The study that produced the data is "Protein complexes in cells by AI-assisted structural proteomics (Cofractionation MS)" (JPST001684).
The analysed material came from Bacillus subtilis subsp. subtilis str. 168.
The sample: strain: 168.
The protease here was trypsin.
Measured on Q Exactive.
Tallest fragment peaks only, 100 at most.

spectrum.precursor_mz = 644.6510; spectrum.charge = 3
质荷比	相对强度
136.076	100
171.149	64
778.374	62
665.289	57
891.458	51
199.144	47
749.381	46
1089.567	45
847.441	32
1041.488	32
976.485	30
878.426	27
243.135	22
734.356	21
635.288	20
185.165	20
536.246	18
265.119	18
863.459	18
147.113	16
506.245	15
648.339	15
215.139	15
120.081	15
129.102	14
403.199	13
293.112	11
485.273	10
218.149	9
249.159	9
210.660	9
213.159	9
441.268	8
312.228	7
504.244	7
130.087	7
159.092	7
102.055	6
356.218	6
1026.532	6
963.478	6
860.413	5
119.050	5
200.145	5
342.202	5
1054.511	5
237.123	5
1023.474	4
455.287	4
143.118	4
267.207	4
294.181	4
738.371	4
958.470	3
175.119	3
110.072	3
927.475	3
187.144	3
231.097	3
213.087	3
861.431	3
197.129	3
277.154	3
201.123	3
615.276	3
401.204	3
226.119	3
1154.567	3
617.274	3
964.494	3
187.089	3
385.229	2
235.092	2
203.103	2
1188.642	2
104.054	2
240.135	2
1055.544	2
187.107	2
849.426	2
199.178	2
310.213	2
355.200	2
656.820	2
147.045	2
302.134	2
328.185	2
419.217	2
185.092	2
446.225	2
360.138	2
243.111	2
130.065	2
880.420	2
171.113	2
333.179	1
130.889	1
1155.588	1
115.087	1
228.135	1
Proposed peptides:
1. RTYDEILYETYN[-17.0265]GIAK [moderate, 70%]
Measured neutral mass: 1930.931 Da
Peaks accounted for:
- E immonium, 102.055
- y1-H2O, 129.102
- y1-NH3, 130.087
- Y immonium, 136.076
- int(GI-CO), 143.118
- y1, 147.113
- int(GI), 171.113
- y2-NH3, 201.123
- int(ET-CO), 203.103
- int(ET-H2O), 213.087
- int(EI-CO), 215.139
- y2, 218.149
- int(ET), 231.097
- int(TY-CO), 237.123
- int(EI), 243.135
- int(LY-CO), 249.159
- int(TY), 265.119
- int(LY), 277.154
- int(YE), 293.112
- int(EIL), 356.218
- y5, 485.273
- b4, 536.246
- y6, 648.339
- b5, 665.289
- y7, 749.381
- b6, 778.374
- y8-H2O, 860.413
- a7, 863.459
- y8, 878.426
- b7, 891.458
- y9-H2O, 1023.474
- y9, 1041.488
- b8, 1054.511
- y10, 1154.567